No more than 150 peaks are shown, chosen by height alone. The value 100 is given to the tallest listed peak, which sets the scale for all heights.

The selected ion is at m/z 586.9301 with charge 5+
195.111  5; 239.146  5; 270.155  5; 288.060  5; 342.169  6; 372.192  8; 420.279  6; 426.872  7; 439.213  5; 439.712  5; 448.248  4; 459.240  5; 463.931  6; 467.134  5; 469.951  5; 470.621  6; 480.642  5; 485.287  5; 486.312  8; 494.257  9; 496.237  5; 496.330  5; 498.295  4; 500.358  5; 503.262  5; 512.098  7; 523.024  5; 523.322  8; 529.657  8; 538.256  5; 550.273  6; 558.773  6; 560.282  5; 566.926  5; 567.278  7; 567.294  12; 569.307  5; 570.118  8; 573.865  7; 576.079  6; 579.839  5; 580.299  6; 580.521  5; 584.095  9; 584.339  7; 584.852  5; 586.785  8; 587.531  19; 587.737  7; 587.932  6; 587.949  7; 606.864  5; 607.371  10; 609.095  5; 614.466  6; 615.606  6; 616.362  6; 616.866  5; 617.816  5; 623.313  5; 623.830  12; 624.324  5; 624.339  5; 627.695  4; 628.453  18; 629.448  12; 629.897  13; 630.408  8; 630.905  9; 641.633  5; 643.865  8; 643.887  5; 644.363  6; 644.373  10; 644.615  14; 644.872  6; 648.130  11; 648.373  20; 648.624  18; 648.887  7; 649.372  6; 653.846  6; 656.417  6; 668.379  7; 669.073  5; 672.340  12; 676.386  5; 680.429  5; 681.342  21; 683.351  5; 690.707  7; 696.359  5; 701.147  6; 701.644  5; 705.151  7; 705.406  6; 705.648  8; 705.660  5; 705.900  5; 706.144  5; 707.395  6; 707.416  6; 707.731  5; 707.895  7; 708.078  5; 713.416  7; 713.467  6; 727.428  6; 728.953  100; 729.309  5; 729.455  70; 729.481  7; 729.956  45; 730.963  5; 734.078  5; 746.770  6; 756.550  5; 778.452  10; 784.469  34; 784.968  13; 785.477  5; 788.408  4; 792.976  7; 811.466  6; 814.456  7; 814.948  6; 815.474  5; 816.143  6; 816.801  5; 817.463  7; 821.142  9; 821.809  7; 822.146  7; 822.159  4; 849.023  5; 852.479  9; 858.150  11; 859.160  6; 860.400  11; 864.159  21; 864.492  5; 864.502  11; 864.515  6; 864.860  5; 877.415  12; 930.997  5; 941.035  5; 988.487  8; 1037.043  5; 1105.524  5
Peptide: [+42.0106]-ADIQTERAYQKQPTIFQNKKRVLL
Assignment confidence: fairly high, 90%
Not ruled out: n/a
PTMs: acetylation on the N-terminus | Formula: C131H216N38O38 | Calculated mass: 2929.6138 Da | Precursor mass error: +0.1 ppm | Explained intensity: 27% | Backbone bonds with an ion: 9 of 23 | Taxon: Mus musculus | Precursor neutral mass: 2929.614 Da
Ions assigned:
| m/z | ion |
|---|---|
| 342.17 | b3 |
| 420.28 | y10^3 |
| 486.31 | y12^3 |
| 500.36 | y4 |
| 503.26 | int(IFQN) |
| 628.45 | y5 |
| 629.90 | y10^2 |
| 680.43 | y11^2 |
| 728.95 | y12^2 |
| 729.46 | y12^2+i |
| 729.96 | y12^2+2i |
| 756.55 | y6 |
| 784.47 | y13-NH3^2 |
| 784.97 | y13-NH3^2+i |
| 792.98 | y13^2 |
| 821.14 | y20^3 |

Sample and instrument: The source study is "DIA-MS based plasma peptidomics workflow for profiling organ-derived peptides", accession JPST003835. organism=Mus musculus. Recorded for this sample: material: kidney; extract: endogenous peptide extract. Note that the peptides were measured with no protease digestion. Mass spectrometer used: timsTOF HT.